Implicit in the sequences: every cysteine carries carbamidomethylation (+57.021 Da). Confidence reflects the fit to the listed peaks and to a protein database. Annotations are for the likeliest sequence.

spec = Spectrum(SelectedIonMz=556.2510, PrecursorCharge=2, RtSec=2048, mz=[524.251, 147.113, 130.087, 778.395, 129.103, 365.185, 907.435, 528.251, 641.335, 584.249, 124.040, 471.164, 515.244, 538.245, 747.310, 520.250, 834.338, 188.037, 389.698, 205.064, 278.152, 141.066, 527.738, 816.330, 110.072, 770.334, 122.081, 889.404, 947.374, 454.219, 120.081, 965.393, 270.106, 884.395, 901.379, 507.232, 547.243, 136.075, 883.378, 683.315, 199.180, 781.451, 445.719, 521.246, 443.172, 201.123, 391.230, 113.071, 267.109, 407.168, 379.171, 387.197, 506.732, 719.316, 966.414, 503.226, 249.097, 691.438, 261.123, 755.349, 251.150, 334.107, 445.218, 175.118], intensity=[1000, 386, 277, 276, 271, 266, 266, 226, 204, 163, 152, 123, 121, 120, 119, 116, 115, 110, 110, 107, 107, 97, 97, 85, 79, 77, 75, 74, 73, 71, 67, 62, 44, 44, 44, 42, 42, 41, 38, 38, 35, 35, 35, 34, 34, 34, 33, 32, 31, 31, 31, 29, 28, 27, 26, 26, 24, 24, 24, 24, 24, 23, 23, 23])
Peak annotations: 524.251 is parent-CH4SO^2, 147.113 is y1, 130.087 is y1-NH3, 778.395 is y6, 129.103 is y1-H2O, 365.185 is y3, 907.435 is y7, 528.251 is y4, 641.335 is y5, 584.249 is b5, 471.164 is b4, 747.310 is b6, 520.250 is b5-CH4SO, 834.338 is b7, 389.698 is y6^2, 205.064 is b2, 278.152 is y2, 141.066 is b2-CH4SO, 527.738 is y8^2, 816.330 is b7-H2O, 110.072 is imm(H), 947.374 is b8-H2O, 454.219 is y7^2, 965.393 is b8, 270.106 is b3-CH4SO, 547.243 is parent-H2O^2, 136.075 is imm(Y), 683.315 is b6-CH4SO, 443.172 is a4, 267.109 is int EH, 407.168 is b4-CH4SO, 719.316 is a6, 249.097 is int EH-H2O, 261.123 is y2-NH3, 251.150 is int HL, 334.107 is b3, 445.218 is y7-H2O^2
Best match: GM(ox)EHLYSMK (confident)
Monoisotopic mass: 1110.4838 Da; Share of listed intensity explained: 78%; Cleavages seen: 8 of 8; Protein match: Estrogen receptor (ESR1, P03372); Protein positions: 521-529; Taxon: Homo sapiens; Neutral mass: 1110.487 Da; Order not shown by the fragments: none

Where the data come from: The biological material was derived from Homo sapiens. Proteolysis was carried out with trypsin. Which fragmentation method? HCD.